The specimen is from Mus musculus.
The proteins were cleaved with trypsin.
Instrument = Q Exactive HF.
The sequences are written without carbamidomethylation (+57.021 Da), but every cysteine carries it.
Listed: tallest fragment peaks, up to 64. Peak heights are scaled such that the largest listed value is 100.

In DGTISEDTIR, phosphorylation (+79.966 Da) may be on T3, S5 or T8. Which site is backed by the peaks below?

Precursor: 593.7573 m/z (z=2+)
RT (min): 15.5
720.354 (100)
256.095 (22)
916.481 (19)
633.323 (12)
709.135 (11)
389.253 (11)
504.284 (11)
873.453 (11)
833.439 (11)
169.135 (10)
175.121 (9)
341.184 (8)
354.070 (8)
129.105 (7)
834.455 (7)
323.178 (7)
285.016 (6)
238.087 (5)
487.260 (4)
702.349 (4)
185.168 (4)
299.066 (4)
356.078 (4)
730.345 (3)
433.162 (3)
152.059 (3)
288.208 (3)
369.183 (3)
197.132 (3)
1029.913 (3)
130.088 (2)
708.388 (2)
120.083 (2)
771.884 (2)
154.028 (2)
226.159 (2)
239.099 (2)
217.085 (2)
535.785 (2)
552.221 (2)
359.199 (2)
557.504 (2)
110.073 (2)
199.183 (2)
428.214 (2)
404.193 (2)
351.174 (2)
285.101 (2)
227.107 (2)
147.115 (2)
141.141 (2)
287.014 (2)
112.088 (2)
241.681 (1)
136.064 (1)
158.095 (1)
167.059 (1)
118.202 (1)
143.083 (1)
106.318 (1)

The observation of b3 at 354.070, y6 at 720.354 and y7 at 833.439 is consistent with T3 and inconsistent with S5. The assignment to T3 agrees with y3 at 389.253, y5 at 633.323 and y6 at 720.354, while the assignment to T8 does not. The modification is on T3: DGT(ph)ISEDTIR.

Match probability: 0.99
Annotation:
720.354 → y6
256.095 → b3-H3PO4
916.481 → y8-H3PO4
633.323 → y5
389.253 → y3
504.284 → y4
833.439 → y7
175.121 → y1
354.070 → b3
487.260 → y4-NH3
702.349 → y6-H2O
288.208 → y2
369.183 → b4-H3PO4
217.085 → int(SE)
112.088 → R-NH3 immonium
158.095 → y1-NH3